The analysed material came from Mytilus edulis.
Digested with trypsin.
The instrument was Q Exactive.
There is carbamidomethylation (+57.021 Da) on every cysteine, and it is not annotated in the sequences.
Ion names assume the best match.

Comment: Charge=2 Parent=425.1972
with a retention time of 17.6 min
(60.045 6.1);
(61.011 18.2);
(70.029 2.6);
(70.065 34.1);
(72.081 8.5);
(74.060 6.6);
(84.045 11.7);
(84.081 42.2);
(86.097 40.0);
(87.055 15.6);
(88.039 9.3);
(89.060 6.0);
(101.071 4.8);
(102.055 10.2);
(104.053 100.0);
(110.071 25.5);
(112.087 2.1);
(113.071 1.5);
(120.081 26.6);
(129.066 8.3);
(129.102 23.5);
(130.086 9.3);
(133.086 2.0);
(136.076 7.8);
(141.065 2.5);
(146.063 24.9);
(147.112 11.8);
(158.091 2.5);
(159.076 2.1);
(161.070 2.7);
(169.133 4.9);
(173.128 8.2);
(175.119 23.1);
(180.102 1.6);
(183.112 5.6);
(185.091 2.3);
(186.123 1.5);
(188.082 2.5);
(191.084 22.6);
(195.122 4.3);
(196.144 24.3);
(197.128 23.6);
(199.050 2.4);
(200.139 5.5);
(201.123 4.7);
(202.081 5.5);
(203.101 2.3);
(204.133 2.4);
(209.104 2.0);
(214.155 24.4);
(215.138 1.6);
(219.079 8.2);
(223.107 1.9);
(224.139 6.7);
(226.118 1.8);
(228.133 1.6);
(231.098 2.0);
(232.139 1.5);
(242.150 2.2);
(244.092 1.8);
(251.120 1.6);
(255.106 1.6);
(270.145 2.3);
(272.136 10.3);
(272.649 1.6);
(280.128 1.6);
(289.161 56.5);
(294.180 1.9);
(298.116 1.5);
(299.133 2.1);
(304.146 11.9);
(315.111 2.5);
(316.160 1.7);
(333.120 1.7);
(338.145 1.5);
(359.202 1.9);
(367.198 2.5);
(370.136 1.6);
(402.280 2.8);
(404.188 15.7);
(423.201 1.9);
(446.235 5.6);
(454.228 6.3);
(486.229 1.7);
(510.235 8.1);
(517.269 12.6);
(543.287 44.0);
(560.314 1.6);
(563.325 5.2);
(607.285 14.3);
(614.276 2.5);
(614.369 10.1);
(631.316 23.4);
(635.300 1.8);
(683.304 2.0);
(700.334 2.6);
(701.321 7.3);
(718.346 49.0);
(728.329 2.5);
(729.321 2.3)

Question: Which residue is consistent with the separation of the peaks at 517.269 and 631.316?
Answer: The distance between the peaks is 114.047, which fits the residue mass of asparagine (N), 114.043.

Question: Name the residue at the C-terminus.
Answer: R = arginine.

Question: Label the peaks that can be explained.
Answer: 175.119 (y1 +R), 289.161 (y2 +N), 404.188 (y3 +D), 517.269 (y4 +L), 631.316 (y5 +N), 316.160 (y5++), 718.346 (y6 +S), 219.079 (b2 +MS), 333.120 (b3 +N), 158.091 (y1-NH3), 272.136 (y2-NH3), 700.334 (y6-H2O), 701.321 (y6-NH3), 315.111 (b3-H2O), 191.084 (a2), 60.045 (imm(S)), 86.097 (imm(L/I)), 87.055 (imm(N)), 88.039 (imm(D)), 104.053 (imm(M)), 112.087 (imm(R-NH3))

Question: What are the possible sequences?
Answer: MSNLDNR 0.99

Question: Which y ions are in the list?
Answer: y1, y2, y3, y4, y5 and y6.

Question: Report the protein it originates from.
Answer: ABCD3 (MEDL_44810, A0A8S3TEX9), residues 34 to 40.

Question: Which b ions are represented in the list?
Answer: b2 and b3.

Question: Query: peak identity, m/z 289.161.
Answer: The peak at m/z 289.161 belongs to y2, i.e. the last 2 residues (NR), charge 1+.